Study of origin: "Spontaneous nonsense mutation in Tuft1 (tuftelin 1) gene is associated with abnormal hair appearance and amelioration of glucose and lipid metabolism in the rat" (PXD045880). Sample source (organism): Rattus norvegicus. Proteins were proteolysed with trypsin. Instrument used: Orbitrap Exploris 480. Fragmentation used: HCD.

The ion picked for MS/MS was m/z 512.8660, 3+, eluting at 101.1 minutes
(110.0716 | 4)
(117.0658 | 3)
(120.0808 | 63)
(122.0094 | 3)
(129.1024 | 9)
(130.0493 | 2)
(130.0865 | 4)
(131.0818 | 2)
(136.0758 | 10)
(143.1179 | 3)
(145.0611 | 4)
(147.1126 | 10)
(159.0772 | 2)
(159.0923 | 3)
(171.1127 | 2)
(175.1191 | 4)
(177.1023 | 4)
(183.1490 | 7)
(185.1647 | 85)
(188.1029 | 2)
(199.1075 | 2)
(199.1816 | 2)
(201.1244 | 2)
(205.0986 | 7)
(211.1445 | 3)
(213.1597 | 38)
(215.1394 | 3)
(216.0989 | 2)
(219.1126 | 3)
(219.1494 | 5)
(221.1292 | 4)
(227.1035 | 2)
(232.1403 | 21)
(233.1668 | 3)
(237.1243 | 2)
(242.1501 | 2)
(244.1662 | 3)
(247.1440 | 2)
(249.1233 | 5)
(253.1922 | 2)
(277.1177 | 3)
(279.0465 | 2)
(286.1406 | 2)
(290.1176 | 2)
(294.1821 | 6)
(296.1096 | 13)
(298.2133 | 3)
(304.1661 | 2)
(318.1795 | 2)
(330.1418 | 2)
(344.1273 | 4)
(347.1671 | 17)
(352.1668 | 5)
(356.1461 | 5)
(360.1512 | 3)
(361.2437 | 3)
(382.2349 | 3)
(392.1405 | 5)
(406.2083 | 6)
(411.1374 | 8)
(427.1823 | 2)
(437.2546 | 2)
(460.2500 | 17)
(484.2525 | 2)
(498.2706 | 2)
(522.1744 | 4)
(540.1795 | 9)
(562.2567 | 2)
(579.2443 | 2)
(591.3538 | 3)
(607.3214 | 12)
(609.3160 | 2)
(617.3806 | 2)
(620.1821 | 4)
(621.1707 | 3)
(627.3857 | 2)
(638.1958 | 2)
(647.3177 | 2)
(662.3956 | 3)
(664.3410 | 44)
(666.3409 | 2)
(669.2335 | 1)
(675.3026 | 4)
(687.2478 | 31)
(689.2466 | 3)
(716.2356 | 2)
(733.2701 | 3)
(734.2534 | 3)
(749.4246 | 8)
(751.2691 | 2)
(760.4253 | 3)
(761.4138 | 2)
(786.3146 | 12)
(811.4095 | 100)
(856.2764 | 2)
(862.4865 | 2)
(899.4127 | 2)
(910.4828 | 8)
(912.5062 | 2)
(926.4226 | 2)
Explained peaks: y1 = 147.1126; y2 = 296.1096; y3 = 411.1374; y4 = 540.1795; y5 = 687.2478; y5++ = 344.1273; y6 = 786.3146; b2 = 145.0611; b4 = 360.1512; b6 = 638.1958; b7 = 751.2691; y1-H2O = 129.1024; y1-NH3 = 130.0865; y4-H2O = 522.1744; y5-H2O = 669.2335; b6-H2O = 620.1821; b6-NH3 = 621.1707; b7-H2O = 733.2701; b7-NH3 = 734.2534; a2 = 117.0658; imm(F) = 120.0808
Leading candidate: GSNTC(mmts)ELVFEDC(mmts)K
Estimated confidence: near certain, 99%
Mods: methylthio (MMTS) blocking on C5 and methylthio (MMTS) blocking on C12
Formula: C61H97N15O23S4
Explained intensity: 26%
Backbone bonds with an ion: 9 of 12
From protein: Isovaleryl-CoA dehydrogenase, mitochondrial (Ivd, P12007)
Species: Rattus norvegicus